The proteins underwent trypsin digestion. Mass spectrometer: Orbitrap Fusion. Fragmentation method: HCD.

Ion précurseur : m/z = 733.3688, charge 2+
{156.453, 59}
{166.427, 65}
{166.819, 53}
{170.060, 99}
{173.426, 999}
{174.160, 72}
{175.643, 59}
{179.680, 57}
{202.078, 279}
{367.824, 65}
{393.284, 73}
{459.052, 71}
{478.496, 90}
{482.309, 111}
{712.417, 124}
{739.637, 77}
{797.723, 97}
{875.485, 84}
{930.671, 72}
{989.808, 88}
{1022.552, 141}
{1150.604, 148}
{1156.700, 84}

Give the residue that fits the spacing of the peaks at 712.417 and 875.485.
The gap equals 163.068 and corresponds to tyrosine (Y), which has a residue mass of 163.063.

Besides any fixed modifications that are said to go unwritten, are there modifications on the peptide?
No.

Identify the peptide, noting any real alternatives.
* WEQFYVMPLPR, high, 99%

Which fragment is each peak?
482.309,y4
712.417,y6
875.485,y7
1022.552,y8
1150.604,y9

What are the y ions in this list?
y4, y6, y7, y8 and y9.

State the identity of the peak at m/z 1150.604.
For m/z 1150.604, the assignment is y9: the last 9 residues (QFYVMPLPR), charge 1+.

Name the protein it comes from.
Titin (LOC106582275, A0A1S3NZ45, Salmo salar), residues 25920 to 25930.

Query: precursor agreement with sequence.
The calculated m/z comes out at 733.3685, for an error of +0.4 ppm.